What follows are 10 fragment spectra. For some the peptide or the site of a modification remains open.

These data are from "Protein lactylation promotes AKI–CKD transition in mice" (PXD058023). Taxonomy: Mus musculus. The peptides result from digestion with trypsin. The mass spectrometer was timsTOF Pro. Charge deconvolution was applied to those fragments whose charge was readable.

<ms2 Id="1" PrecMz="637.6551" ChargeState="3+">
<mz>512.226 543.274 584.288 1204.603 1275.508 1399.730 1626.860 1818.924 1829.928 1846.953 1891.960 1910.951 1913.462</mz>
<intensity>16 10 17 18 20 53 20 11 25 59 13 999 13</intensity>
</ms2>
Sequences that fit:
* M[+15.9949]HNIPVYK[+86.0368]EITHGNR - long shot, 35%
Observed mass: 1909.943 Da
Interpreted peaks: 1910.951 -> p, 1399.730 -> y(11), 1626.860 -> y(13), 584.288 -> y(5), 512.226 -> b(4), 543.274 -> b(8)^2+

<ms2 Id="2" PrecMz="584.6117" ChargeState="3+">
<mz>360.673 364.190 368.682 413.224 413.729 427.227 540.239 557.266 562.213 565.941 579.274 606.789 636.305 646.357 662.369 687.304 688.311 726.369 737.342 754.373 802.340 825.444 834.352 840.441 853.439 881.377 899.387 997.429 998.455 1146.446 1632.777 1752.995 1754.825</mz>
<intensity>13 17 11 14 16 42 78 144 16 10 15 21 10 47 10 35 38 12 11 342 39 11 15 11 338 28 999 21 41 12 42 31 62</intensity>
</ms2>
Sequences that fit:
* SHTDVK[+86.0368]VPDFSDYR - toss-up, 40%
Observed mass: 1750.813 Da
Interpreted peaks: 899.387 -> y(7), 754.373 -> b(6), 853.439 -> b(7), 540.239 -> b(5), 427.227 -> b(7)^2+, 998.455 -> y(8), 802.340 -> y(6), 687.304 -> y(5), 881.377 -> y(7)-H2O, 606.789 -> b(10)^2+, 562.213 -> int. PDFSD, 825.444 -> a(7), 737.342 -> b(6)-NH3, 368.682 -> b(6)-H2O^2+

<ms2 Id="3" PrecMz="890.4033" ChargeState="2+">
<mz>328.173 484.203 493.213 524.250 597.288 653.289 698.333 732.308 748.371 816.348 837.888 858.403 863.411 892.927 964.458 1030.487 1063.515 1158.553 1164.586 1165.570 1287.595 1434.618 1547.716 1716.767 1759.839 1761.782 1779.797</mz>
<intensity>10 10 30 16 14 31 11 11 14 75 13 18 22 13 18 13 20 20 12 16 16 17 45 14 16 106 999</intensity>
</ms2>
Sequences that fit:
* MTIM[+15.9949]EQK[+86.0368]YEGEYR - very likely, 90%
Explained intensity: 84%; Source protein: ATP-binding cassette sub-family D member 3 (Abcd3, P55096); Position in protein: 254-266; Observed mass: 1778.792 Da; Order not shown by the fragments: M1-T2, G10-R13
Interpreted peaks: 1779.797 -> p, 816.348 -> y(6), 1547.716 -> y(11), 653.289 -> y(5), 493.213 -> b(4), 1158.553 -> y(8), 1063.515 -> b(8)-CH4SO, 964.458 -> b(7), 858.403 -> p-CH4SO^2+, 1434.618 -> y(10), 524.250 -> y(4), 1287.595 -> y(9), 1030.487 -> y(7), 732.308 -> b(6)-H2O, 328.173 -> b(3)-H2O

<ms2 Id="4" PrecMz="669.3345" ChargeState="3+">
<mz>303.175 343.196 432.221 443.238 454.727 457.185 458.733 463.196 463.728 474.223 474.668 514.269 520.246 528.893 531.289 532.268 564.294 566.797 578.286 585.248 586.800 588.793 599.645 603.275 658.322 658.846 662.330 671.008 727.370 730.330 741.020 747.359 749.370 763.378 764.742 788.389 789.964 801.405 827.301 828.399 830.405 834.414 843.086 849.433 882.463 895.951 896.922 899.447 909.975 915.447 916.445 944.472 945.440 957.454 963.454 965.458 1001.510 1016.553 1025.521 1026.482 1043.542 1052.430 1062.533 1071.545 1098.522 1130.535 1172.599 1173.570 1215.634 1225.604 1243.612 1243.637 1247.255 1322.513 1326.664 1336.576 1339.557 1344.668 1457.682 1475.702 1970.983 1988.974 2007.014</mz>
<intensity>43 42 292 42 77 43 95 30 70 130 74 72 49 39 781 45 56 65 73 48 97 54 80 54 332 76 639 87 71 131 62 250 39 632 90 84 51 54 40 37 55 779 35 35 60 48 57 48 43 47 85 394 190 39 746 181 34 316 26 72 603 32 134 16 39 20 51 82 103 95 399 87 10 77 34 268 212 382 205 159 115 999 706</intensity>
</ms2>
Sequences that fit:
* SKEEQQK[+86.0368]VEATMVEQR - very likely, 90%
Explained intensity: 56%; Source protein: Small ribosomal subunit protein uS5m (Mrps5, Q99N87); Position in protein: 163-178; Observed mass: 2004.982 Da; Order not shown by the fragments: S1-K2
Interpreted peaks: 531.289 -> y(4), 834.414 -> y(7), 963.454 -> y(8), 662.330 -> y(5), 763.378 -> y(6), 1043.542 -> b(8), 1243.612 -> b(10), 944.472 -> b(7), 1344.668 -> b(11), 432.221 -> y(3), 1457.682 -> b(12)-H2O, 945.440 -> y(8)-H2O, 1475.702 -> b(12), 1062.533 -> y(9), 730.330 -> b(6), 474.223 -> b(4), 586.800 -> b(9)^2+, 1225.604 -> b(10)-H2O, 916.445 -> b(15)^2+, 578.286 -> b(9)-NH3^2+, 514.269 -> y(4)-NH3, 463.728 -> b(7)-H2O^2+, 1172.599 -> b(9), 895.951 -> y(14)^2+, 585.248 -> b(5)-NH3, 457.185 -> b(4)-NH3, 303.175 -> y(2), 343.196 -> int. QK[+86.0368], 1326.664 -> b(11)-H2O, 1025.521 -> b(8)-H2O

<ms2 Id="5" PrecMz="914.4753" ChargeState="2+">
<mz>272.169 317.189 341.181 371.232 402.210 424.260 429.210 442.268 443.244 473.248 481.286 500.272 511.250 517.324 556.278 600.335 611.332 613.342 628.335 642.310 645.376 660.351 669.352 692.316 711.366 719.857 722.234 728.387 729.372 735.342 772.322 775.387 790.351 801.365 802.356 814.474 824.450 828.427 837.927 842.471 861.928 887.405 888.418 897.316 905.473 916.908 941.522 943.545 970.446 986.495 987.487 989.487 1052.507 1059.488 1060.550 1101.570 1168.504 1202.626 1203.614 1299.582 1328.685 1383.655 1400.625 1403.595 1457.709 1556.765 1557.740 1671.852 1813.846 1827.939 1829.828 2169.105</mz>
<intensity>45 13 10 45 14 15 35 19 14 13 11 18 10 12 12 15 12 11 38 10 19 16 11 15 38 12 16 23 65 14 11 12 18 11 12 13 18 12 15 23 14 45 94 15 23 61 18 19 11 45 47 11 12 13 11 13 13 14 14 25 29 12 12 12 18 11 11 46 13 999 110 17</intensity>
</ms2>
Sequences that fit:
* GVK[+86.0368]EGATLVC[+57.0215]GGNQVPR - very likely, 90%
Explained intensity: 62%; Source protein: Cytosolic 10-formyltetrahydrofolate dehydrogenase (Aldh1l1, Q8R0Y6); Position in protein: 765-781; Observed mass: 1826.936 Da; Order not shown by the fragments: G1-V2, G5-A6, N13-Q14, P16-R17
Interpreted peaks: 1827.939 -> p, 729.372 -> b(7), 1671.852 -> y(15), 371.232 -> b(3), 272.169 -> y(2), 887.405 -> y(8), 986.495 -> y(9), 711.366 -> b(7)-H2O, 628.335 -> b(6), 1328.685 -> y(13), 905.473 -> p-H2O^2+, 842.471 -> b(8), 1457.709 -> b(14), 941.522 -> b(9), 500.272 -> b(4), 824.450 -> b(8)-H2O, 600.335 -> a(6), 814.474 -> a(8), 1101.570 -> b(10), 613.342 -> y(5), 1556.765 -> b(15), 481.286 -> y(4)-H2O

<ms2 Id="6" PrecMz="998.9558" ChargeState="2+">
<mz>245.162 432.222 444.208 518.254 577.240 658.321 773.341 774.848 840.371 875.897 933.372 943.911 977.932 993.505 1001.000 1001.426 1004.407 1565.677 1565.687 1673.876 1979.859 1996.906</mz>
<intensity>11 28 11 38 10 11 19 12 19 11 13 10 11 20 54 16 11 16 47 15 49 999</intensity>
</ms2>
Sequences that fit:
* VFANPEDC[+57.0215]AGFGK[+86.0368]GENAK - long shot, 30%
Observed mass: 1995.897 Da
Interpreted peaks: 1996.906 -> p, 1565.687 -> y(14), 518.254 -> y(5), 432.222 -> b(4), 993.505 -> y(9), 840.371 -> y(15)^2+, 773.341 -> b(7), 933.372 -> b(8), 774.848 -> y(14)-NH3^2+, 658.321 -> b(6), 875.897 -> y(16)^2+, 1004.407 -> b(9), 444.208 -> y(4)-NH3

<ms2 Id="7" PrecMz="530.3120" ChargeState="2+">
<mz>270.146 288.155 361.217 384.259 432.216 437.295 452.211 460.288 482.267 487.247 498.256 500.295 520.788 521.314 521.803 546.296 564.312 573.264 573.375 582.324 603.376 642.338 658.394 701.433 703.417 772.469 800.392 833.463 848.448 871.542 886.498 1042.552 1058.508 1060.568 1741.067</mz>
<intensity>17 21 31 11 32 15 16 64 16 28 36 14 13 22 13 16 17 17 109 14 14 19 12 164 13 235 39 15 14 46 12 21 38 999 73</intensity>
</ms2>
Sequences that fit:
* STVAQLVK[+58.0055]R - likely, 75%
Observed mass: 1058.609 Da
Interpreted peaks: 772.469 -> y(6), 701.433 -> y(5), 573.375 -> y(4), 460.288 -> y(3), 871.542 -> y(7), 361.217 -> y(2), 487.247 -> b(5), 521.314 -> p-H2O^2+, 288.155 -> b(3), 270.146 -> b(3)-H2O, 582.324 -> b(6)-H2O, 521.803 -> p-NH3^2+

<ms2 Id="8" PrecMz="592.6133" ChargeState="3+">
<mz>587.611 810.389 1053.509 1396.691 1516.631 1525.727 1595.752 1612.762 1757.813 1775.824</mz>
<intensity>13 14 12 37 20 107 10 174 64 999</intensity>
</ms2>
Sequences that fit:
* YSEK[+86.0368]EDKYEEEIK - likely, 80%
* YSEKEDK[+86.0368]YEEEIK - long shot, 5%
Source protein: Tropomyosin alpha-4 chain (Tpm4, Q6IRU2); Position in protein: 178-190; Observed mass: 1774.818 Da
Interpreted peaks (top candidate): 1775.824 -> p, 1612.762 -> y(12), 1525.727 -> y(11), 1396.691 -> y(10), 1516.631 -> b(11), 810.389 -> y(6), 1053.509 -> y(8)

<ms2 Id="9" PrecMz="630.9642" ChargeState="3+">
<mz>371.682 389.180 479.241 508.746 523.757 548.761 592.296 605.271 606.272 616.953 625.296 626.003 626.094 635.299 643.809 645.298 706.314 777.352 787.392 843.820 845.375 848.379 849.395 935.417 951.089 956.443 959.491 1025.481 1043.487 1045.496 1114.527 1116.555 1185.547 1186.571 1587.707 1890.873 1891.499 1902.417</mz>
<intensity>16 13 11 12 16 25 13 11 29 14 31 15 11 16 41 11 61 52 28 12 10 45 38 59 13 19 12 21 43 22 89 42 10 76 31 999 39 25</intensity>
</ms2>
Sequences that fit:
* RHEAFEK[+58.0055]SAATWDER - long shot, 35%
Observed mass: 1889.871 Da
Interpreted peaks: 1890.873 -> p, 1114.527 -> b(9), 706.314 -> y(5), 935.417 -> y(8), 777.352 -> y(6), 848.379 -> y(7), 1043.487 -> b(8), 643.809 -> b(11)^2+, 625.296 -> p-NH3^3+, 1587.707 -> b(13), 548.761 -> b(9)-H2O^2+, 1025.481 -> b(8)-H2O, 956.443 -> b(7), 635.299 -> b(11)-NH3^2+, 389.180 -> y(6)^2+, 605.271 -> y(4), 1185.547 -> b(10)

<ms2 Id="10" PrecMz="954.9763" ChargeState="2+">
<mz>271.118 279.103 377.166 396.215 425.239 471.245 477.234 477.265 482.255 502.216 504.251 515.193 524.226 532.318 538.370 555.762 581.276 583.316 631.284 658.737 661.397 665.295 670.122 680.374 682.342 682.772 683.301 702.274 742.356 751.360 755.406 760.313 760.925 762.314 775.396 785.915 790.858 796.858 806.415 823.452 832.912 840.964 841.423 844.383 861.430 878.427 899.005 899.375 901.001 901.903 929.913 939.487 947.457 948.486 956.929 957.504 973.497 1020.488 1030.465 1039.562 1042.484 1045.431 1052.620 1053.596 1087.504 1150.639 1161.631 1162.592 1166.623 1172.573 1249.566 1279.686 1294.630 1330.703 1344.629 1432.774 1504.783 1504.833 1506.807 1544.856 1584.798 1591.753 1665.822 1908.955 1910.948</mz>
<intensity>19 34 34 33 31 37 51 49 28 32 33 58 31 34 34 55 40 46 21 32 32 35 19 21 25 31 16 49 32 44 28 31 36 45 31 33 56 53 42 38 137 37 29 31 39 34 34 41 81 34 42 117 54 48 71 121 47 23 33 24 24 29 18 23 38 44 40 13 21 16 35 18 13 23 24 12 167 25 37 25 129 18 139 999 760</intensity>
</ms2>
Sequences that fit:
* LMC[+57.0215]PQEIVDYIADKK[+86.0368] - long shot, 35%
Observed mass: 1907.938 Da
Interpreted peaks: 1908.955 -> p, 1504.783 -> y(12), 832.912 -> y(13)^2+, 1150.639 -> y(9), 806.415 -> y(6)-NH3, 823.452 -> y(6), 1249.566 -> b(10), 377.166 -> a(3), 502.216 -> b(4), 1344.629 -> b(11)-H2O, 1279.686 -> y(10)